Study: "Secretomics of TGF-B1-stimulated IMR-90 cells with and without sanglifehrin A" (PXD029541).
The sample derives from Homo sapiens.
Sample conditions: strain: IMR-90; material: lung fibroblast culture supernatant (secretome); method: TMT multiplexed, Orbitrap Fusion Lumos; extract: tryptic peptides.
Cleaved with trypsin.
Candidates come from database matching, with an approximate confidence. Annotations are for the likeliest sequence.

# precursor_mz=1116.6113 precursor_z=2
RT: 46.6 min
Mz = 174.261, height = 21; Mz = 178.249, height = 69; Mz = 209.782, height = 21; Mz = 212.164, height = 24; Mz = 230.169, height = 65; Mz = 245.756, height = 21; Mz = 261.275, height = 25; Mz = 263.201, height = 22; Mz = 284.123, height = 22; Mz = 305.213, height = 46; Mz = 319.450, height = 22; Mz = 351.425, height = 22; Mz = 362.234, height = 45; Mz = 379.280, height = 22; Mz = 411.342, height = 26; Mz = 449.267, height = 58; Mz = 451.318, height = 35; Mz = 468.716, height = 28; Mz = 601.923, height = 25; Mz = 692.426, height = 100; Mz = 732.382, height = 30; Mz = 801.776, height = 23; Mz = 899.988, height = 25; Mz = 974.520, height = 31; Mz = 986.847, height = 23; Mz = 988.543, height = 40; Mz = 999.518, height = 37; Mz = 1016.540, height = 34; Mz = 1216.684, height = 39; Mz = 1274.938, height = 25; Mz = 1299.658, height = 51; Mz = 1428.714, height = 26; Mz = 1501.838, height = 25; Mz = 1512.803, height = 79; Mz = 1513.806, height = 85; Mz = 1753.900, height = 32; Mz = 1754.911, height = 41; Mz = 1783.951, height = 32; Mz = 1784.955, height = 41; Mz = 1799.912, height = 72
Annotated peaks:
451.318,y1
692.426,y4
1216.684,y10
1783.951,y16
362.234,b1
449.267,b2
732.382,b5
1016.540,b8
1299.658,b11
999.518,b8-NH3
988.543,a8
284.123,internal-PGE
305.213,cleaved tag
1784.955,y16 isotope
Best hit: [TMTpro]-GSPGEAGRPGEAGLP[Oxidation]GAK[TMTpro] (40%)
Observed mass: 2231.208 Da